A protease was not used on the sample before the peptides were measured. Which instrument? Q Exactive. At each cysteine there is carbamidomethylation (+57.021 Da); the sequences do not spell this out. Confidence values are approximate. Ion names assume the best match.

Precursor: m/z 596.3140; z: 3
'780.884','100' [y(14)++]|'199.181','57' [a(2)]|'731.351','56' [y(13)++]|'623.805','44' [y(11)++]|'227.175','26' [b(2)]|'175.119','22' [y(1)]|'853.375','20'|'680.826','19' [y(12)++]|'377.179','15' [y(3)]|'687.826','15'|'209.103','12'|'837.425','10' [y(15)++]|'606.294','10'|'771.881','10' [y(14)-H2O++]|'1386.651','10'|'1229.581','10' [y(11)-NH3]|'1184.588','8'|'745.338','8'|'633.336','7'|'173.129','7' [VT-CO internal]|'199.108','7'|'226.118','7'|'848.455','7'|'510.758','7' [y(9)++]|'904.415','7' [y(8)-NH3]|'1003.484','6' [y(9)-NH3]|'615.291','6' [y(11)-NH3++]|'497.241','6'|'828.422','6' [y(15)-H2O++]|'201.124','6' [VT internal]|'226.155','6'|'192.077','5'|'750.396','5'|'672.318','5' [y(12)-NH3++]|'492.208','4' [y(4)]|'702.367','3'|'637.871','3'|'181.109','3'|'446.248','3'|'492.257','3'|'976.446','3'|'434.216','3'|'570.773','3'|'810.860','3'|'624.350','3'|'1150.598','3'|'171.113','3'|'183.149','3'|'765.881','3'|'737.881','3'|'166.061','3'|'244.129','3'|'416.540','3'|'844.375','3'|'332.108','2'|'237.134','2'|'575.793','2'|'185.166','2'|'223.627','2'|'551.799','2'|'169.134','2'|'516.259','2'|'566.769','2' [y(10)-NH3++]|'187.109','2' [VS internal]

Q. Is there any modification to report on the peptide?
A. No, nothing to report.

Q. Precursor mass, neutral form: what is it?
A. Take the m/z, subtract 1.00728, multiply what remains by 3, and you get 1785.920 Da.

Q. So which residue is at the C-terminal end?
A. Arginine (R).

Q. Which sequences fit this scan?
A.
- IIVTNPEVSSVRDSDR (confidence 0.99)

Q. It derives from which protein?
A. Septum site-determining protein MinD (minD, A0AAI8FT22, Francisella tularensis), residues 144 to 159.

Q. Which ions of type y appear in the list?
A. y1, y3, y4, y9, y11, y12, y13, y14 and y15.